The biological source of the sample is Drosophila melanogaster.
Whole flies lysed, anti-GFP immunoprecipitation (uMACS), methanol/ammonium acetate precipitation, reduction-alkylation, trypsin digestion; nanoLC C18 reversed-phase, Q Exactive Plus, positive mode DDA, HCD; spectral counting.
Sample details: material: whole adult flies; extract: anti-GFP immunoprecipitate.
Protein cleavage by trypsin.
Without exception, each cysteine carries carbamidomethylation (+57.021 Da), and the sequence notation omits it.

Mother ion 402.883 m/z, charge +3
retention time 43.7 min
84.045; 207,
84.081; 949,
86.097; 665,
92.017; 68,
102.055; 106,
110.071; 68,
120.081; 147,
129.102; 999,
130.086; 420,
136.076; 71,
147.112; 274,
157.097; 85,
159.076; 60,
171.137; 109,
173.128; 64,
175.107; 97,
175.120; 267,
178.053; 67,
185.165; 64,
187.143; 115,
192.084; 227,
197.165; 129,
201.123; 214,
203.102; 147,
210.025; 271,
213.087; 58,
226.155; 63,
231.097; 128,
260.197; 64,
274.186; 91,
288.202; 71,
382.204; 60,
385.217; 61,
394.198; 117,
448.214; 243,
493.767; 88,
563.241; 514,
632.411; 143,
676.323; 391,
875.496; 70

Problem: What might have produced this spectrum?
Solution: TTEENPKFIK
Reliability: 0.99

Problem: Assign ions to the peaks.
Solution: y1 (147.112), y2 (260.197), y5 (632.411), y7 (875.496), b2 (203.102), y1-H2O (129.102), y1-NH3 (130.086), y8-H2O(2+) (493.767), a2 (175.107), imm. E-H2O (84.045), imm. K-NH3 (84.081), imm. L/I (86.097), imm. E (102.055), imm. F (120.081)

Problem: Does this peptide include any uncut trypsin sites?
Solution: 1 missed, following K7.